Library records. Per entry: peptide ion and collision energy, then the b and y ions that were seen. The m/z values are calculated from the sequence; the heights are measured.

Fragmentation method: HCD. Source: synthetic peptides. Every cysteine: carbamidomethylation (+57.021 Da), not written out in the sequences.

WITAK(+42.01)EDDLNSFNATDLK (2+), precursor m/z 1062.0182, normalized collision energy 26
147.113	15	y1+
260.197	34	y2+
300.171	58	b2+
375.224	28	y3+
401.218	43	b3+
472.255	25	b4+
476.271	38	y4+
547.309	30	y5+
642.361	29	b5+
661.352	43	y6+
771.404	14	b6+
808.420	28	y7+
826.394	31	y14++
886.430	11	b7+
895.452	53	y8+
912.437	57	y16++
968.979	4	y17++
1001.457	17	b8+
1009.495	73	y9+
1114.542	11	b9+
1122.579	34	y10+
1228.584	8	b10+
1237.606	39	y11+
1315.616	3	b11+
1352.633	82	y12+
1481.675	100	y13+
1647.765	4	b14+
1651.781	42	y14+
1722.818	30	y15+
1823.866	39	y16+
1863.840	4	b16+

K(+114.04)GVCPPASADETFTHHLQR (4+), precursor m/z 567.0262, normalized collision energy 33
175.119	17	y1+
280.136	9	b4++
300.167	6	b2+
303.178	10	y2+
328.663	22	b5++
345.693	4	y5++
377.189	4	b6++
396.217	6	y6++
399.235	23	b3+
416.262	28	y3+
469.751	9	y7++
520.275	19	y8++
537.262	8	y14+++
553.320	30	y4+
559.266	100	b4+
569.613	26	y15+++
584.797	22	y9++
642.310	33	y10++
656.318	37	b5+
677.829	27	y11++
690.379	27	y5+
721.345	72	y12++
756.863	32	y13++
791.427	25	y6+
805.390	39	y14++
824.408	10	b7+
853.916	13	y15++
938.495	19	y7+
1039.543	14	y8+
1168.586	6	y9+
1283.613	5	y10+

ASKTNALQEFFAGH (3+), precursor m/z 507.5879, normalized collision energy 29
156.077	72	y1+
159.076	6	b2+
213.098	58	y2+
216.106	5	y4++
251.635	1	b5++
284.135	55	y3+
289.640	10	y5++
343.695	8	b7++
354.161	1	y6++
388.219	3	b4+
407.725	6	b8++
418.190	4	y7++
431.204	58	y4+
472.246	6	b9++
502.262	12	b5+
573.299	100	b6+
578.272	45	y5+
681.844	3	y12++
686.383	28	b7+
707.315	38	y6+
725.360	2	y13++
814.442	6	b8+
835.373	16	y7+
943.484	5	b9+

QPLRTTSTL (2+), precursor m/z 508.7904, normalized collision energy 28
132.102	100	y1+
226.119	1	b2+
233.150	97	y2+
320.182	13	y3+
339.203	3	b3+
392.719	1	b7++
421.229	4	y4+
443.243	67	b8++
444.761	18	y8++
522.277	3	y5+
678.378	23	y6+
697.399	4	b6+
784.431	4	b7+
791.462	35	y7+
885.479	8	b8+
888.515	15	y8+

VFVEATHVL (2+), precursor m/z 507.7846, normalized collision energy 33
132.102	2	y1+
231.170	3	y2+
247.144	100	b2+
346.213	5	b3+
368.229	39	y3+
384.716	3	y7++
469.277	15	y4+
540.314	25	y5+
669.357	42	y6+
768.425	53	y7+
784.399	10	b7+
915.493	12	y8+

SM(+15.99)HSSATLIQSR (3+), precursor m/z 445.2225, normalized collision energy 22
175.119	2	y1+
195.608	3	y3++
252.150	25	y4++
262.151	14	y2+
308.692	10	y5++
309.121	2	b6++
359.216	6	y6++
359.645	10	b7++
390.210	90	y3+
416.187	17	b8++
459.166	2	b4+
472.729	4	b9++
503.294	100	y4+
536.758	3	b10++
546.198	2	b5+
616.378	26	y5+
617.235	11	b6+
717.425	7	y6+
718.282	28	b7+
831.367	36	b8+
944.451	3	b9+

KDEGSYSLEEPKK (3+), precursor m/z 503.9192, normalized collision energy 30
147.113	22	y1+
186.634	4	y3++
244.129	10	b2+
275.208	6	y2+
315.676	4	y5++
372.219	10	y6++
372.261	68	y3+
373.172	3	b3+
384.164	10	b7++
415.735	14	y7++
430.193	3	b4+
497.266	3	y8++
501.303	25	y4+
517.225	44	b5+
569.293	3	y10++
630.346	100	y5+
633.814	7	y11++
680.289	44	b6+
682.322	4	b12++
691.328	13	y12++
743.430	44	y6+
767.321	52	b7+
830.462	45	y7+
880.405	14	b8+
993.525	3	y8+
1009.447	5	b9+
1138.490	4	b10+

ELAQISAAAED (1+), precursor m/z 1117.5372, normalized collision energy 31
243.134	41	b2+
263.087	8	y2+
314.171	36	b3+
334.124	8	y3+
405.162	5	y4+
442.230	100	b4+
555.314	39	b5+
563.231	7	y6+
642.346	11	b6+
676.315	4	y7+
713.383	17	b7+
784.420	28	b8+
855.457	10	b9+

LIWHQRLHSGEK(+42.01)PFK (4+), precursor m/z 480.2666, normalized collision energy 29
147.113	7	y1+
196.121	2	y3++
227.175	7	b2+
294.181	4	y2+
391.234	15	y3+
417.721	2	y7++
453.242	1	b11+++
456.918	1	y11+++
486.251	2	y8++
502.604	34	y12+++
509.944	2	b12+++
542.812	2	b8++
561.340	5	y4+
564.630	100	y13+++
602.325	35	y14+++
614.839	1	b10++
620.844	3	y10++
679.360	5	b11++
684.873	24	y11++
690.382	2	y5+
747.404	4	y6+
753.402	27	y12++
764.413	6	b12++
834.436	8	y7+
846.442	2	y13++

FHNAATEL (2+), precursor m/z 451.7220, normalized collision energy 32
132.102	100	y1+
261.145	2	y2+
285.135	78	b2+
321.653	4	b6++
399.178	44	b3+
470.215	45	b4+
541.252	42	b5+
642.299	17	b6+
771.342	11	b7+

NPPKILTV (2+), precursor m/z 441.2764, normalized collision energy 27
118.086	54	y1+
212.103	21	b2+
219.134	61	y2+
309.156	3	b3+
332.218	4	y3+
335.729	15	y6++
382.737	2	b7++
384.255	82	y7++
437.251	2	b4+
445.302	2	y4+
550.335	5	b5+
573.397	7	y5+
663.419	19	b6+
670.450	100	y6+
764.466	11	b7+
767.503	12	y7+